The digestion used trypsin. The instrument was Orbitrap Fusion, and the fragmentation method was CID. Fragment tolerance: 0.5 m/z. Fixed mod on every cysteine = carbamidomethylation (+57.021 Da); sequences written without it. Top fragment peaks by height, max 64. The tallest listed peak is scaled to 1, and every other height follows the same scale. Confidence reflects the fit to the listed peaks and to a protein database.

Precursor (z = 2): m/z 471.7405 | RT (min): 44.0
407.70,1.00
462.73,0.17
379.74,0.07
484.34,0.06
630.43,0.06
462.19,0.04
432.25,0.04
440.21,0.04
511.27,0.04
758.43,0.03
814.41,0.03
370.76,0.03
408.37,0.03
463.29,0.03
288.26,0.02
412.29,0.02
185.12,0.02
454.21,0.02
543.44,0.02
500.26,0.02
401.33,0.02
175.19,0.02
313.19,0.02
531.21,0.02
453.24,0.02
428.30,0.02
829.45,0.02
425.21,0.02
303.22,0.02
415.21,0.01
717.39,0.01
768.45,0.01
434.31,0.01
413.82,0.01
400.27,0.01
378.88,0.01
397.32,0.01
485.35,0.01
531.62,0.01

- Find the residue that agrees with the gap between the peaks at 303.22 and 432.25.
  The residue mass of glutamate (E) is 129.04, which matches the gap of 129.03.

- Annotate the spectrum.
  y6^2 (407.70); precursor-H2O^2 (462.73); y3 (432.25); b5 (511.27); y6 (814.41); b4 (412.29); y2 (303.22)

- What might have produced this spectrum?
  GAPWVEQR
Match probability: 99%

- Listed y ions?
  y2, y3 and y6.